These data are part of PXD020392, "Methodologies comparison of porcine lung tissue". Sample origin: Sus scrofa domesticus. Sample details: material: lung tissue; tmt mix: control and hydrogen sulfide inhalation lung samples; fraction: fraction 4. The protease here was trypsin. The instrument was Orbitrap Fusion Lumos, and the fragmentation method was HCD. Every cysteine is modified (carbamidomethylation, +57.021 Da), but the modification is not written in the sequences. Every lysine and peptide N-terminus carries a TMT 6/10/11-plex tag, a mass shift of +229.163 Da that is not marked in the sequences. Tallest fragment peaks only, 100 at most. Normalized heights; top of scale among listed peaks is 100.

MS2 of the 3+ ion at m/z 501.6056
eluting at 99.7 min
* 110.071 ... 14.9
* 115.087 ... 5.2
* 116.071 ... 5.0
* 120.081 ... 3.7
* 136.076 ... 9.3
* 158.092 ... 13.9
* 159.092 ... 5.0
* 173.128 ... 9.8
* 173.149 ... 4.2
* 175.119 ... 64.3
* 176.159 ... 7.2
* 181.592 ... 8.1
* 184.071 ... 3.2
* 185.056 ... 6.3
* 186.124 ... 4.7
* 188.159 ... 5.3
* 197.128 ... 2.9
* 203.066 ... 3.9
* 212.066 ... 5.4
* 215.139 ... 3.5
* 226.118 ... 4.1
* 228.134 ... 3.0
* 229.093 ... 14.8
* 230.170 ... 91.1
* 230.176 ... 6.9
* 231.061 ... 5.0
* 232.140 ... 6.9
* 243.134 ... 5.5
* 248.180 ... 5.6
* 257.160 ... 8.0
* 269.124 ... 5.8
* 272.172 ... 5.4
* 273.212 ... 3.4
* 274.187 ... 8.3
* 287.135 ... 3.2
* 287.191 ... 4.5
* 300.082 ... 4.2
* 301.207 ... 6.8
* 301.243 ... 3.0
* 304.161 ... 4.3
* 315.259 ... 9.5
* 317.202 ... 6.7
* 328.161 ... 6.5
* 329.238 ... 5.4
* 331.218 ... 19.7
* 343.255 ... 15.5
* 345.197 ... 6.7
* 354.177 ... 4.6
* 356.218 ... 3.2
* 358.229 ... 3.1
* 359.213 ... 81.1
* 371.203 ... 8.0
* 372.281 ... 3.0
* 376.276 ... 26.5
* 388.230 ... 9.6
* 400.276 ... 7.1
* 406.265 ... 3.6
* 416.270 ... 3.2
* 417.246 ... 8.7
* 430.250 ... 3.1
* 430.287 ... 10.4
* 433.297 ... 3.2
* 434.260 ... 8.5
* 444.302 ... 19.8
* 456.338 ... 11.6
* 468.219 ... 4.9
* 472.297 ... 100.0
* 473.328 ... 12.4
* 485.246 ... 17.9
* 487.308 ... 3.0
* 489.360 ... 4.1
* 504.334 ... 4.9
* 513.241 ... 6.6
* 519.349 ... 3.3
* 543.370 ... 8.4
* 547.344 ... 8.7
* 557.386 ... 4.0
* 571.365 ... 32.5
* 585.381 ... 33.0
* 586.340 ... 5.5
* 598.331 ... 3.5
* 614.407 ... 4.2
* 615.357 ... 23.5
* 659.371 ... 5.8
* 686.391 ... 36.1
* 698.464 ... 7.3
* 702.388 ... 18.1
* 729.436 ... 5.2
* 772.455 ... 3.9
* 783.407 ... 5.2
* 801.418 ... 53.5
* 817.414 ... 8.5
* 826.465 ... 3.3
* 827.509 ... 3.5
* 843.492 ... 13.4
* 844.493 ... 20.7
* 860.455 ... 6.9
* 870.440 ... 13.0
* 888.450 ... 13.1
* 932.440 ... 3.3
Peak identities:
y1 +R: 175.119
y2 +V: 274.187
y3 +N: 388.230
y5 +IN: 615.357
y6 +S: 702.388
y7 +D: 817.414
y8 +D: 932.440
b1 +E: 359.213
b2 +L: 472.297
b3 +V: 571.365
b4 +D: 686.391
b5 +D: 801.418
b6 +S: 888.450
y1-17: 158.092
y2-17: 257.160
y3-17: 371.203
y4-17: 485.246
y5-17: 598.331
b5-18: 783.407
b6-18: 870.440
a1: 331.218
a2: 444.302
a3: 543.370
a6: 860.455
int DS-18: 185.056
int DS: 203.066
int IN: 228.134
int NN: 229.093
int DD: 231.061
int NNV: 328.161
cleaved tag: 230.170
Putative IDs:
  ELVDDSINNVR, probability 0.99
Molecular formula: C60[13C]4H108N17[15N]O23; Calculated mass: 1501.7939 Da; Precursor error: +0.7 ppm; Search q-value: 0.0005